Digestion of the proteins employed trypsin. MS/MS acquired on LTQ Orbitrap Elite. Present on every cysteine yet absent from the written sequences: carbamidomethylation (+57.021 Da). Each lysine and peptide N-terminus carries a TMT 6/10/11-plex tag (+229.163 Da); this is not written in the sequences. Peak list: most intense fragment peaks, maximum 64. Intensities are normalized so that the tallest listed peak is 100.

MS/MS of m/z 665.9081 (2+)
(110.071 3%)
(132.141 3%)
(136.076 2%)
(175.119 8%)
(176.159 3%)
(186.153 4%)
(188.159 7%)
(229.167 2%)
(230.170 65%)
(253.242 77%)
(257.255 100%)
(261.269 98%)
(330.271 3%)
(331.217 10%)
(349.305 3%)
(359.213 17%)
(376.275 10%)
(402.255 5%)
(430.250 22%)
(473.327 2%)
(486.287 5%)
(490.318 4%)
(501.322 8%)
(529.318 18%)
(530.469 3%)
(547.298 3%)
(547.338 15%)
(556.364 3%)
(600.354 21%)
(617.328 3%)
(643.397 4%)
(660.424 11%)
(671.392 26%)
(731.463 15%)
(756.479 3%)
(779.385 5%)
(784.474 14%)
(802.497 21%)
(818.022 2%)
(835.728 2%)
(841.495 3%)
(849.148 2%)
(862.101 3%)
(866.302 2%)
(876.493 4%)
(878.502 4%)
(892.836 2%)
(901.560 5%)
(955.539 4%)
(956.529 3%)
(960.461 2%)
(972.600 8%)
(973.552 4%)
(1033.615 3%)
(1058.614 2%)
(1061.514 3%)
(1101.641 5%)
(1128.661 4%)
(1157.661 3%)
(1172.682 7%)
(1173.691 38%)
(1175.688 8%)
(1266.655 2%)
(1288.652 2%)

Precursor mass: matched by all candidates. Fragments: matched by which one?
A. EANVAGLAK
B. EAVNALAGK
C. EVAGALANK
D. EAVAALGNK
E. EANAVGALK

D = EAVAALGNK.

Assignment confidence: 0.99
Peaks accounted for: 230.170 cleaved tag, 671.392 b5, 430.250 b2, 600.354 b4, 802.497 y6, 529.318 b3, 359.213 b1, 547.338 y3, 731.463 y5, 784.474 b6, 660.424 y4, 376.275 y1, 331.217 a1, 972.600 y8, 501.322 a3, 901.560 y7, 402.255 a2, 490.318 y2, 643.397 y4-NH3, 955.539 b8, 756.479 a6, 841.495 b7